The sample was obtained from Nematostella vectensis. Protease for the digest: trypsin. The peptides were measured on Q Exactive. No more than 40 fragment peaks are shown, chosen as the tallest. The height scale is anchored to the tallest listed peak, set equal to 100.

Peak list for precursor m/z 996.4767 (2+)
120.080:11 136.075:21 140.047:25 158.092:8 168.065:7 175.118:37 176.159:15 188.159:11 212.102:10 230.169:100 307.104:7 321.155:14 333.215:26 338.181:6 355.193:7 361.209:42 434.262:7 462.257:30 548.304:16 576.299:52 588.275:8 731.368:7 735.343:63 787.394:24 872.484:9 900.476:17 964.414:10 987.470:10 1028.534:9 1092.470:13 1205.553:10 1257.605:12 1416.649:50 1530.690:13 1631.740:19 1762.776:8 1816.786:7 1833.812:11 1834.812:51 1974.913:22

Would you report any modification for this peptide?
Yes (a TMT 6/10/11-plex tag on the N-terminus).

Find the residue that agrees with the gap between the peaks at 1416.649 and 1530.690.
The distance between the peaks is 114.041, which fits the residue mass of asparagine (N), 114.043.

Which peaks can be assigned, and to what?
y1 at 175.118 | y2 at 338.181 | y4 at 588.275 | y5 at 735.343 | y7 at 964.414 | y8 at 1092.470 | y9 at 1205.553 | y11 at 1416.649 | y12 at 1530.690 | y13 at 1631.740 | b1 at 361.209 | b2 at 462.257 | b3 at 576.299 | b5 at 787.394 | b6 at 900.476 | b7 at 1028.534 | b9 at 1257.605 | y1-NH3 at 158.092 | y2-NH3 at 321.155 | a1 at 333.215 | a2 at 434.262 | a3 at 548.304 | a6 at 872.484 | precursor-H2O(2+) at 987.470 | int(NP) at 212.102 | Imm-F at 120.080 | Imm-Y at 136.075 | cleaved tag at 230.169

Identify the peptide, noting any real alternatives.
{"(+229.16)-MTNPNIQNDFSYYR": "99%"}

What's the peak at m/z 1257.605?
m/z 1257.605 is b9: the first 9 residues (MTNPNIQND), charge 1+.

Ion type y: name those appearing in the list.
y1, y2, y4, y5, y7, y8, y9, y11, y12 and y13.

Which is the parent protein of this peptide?
CYRIA/CYRIB Rac1 binding domain-containing protein (NEMVEDRAFT_v1g237060, A7SA43), residues 148 to 161.